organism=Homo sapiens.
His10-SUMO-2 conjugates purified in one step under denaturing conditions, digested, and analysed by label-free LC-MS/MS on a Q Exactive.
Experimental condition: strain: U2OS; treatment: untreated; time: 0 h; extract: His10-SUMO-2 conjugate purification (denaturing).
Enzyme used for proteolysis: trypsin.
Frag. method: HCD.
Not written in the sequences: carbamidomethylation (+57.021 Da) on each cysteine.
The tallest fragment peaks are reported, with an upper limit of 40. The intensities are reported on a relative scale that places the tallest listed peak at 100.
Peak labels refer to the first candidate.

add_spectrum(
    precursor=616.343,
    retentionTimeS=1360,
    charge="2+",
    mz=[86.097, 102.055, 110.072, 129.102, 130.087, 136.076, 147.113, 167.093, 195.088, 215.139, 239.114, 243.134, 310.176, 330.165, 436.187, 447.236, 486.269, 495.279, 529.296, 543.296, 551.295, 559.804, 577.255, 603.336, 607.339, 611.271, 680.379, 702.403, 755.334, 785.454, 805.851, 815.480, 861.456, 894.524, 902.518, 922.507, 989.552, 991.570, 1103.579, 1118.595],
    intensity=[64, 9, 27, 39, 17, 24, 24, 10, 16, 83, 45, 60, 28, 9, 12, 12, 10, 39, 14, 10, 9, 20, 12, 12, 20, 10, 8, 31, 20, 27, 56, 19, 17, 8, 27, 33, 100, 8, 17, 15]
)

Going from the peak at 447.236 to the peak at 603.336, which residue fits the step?
Observed difference: 156.100. Matching residue: arginine (R). Residue mass: 156.101.

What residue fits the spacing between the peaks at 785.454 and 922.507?
A residue mass of 137.059, that of histidine (H), matches the observed gap of 137.053.

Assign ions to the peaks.
86.10 = immonium L/I, 102.06 = immonium E, 110.07 = immonium H, 129.10 = y1-H2O, 130.09 = y1-NH3, 136.08 = immonium Y, 147.11 = y1, 215.14 = a2, 243.13 = b2, 310.18 = y2, 330.17 = b3, 447.24 = y3, 486.27 = y8-H2O++, 495.28 = y8++, 543.30 = b9++, 559.80 = y9++, 603.34 = y4, 607.34 = precursor-H2O++, 702.40 = y5, 785.45 = b7, 815.48 = y6, 902.52 = y7, 922.51 = b8, 989.55 = y8, 1118.60 = y9

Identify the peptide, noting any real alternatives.
LESSIVRHYK (99%)

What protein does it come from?
Zinc finger protein Rlf (RLF, Q13129), residues 1562 to 1571.

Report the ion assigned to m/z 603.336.
m/z 603.336 = y4; the last 4 residues (RHYK), charge 1+.

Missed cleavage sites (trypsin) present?
1 left uncut: after R7.